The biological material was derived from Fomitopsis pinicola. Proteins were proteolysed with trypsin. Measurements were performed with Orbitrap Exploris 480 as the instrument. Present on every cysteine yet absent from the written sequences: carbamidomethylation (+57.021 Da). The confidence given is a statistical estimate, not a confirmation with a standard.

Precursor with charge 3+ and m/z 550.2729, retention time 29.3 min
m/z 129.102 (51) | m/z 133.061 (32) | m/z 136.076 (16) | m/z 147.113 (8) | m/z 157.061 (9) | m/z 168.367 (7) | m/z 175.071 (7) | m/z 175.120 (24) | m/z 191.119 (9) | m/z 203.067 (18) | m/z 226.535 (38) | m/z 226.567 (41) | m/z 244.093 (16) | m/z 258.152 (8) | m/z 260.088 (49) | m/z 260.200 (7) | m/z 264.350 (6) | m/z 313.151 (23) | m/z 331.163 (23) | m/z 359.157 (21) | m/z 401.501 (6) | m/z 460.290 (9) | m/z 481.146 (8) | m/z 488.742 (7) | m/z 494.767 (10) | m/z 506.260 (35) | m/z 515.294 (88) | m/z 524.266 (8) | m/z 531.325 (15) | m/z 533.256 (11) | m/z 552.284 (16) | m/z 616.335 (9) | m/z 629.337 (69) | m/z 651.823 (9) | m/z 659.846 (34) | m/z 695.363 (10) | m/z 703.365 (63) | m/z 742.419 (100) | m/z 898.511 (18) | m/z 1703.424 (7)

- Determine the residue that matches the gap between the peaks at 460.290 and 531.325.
  With a residue mass of 71.037, alanine (A) matches the gap of 71.035.

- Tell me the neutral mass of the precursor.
  1647.797 Da, from (m/z − 1.00728) × 3.

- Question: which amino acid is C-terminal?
  R (arginine).

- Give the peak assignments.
  175.12 -> y(1), 244.09 -> b(2), 258.15 -> y(2)-H2O, 313.15 -> int SKD-H2O, 331.16 -> int SKD, 460.29 -> y(4), 494.77 -> y(8)++, 531.33 -> y(5), 552.28 -> y(9)++, 616.34 -> y(10)++, 659.85 -> y(11)++, 703.37 -> y(12)++

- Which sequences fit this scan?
  DQSSKDRWDAALTR [99%]
Apparently also in the isolation window: SDGVLNPSGVR [z=2] - 203.07 -> b(2), 260.09 -> b(3), 359.16 -> b(4), 515.29 -> y(5), 629.34 -> y(6), 742.42 -> y(7), 898.51 -> y(9)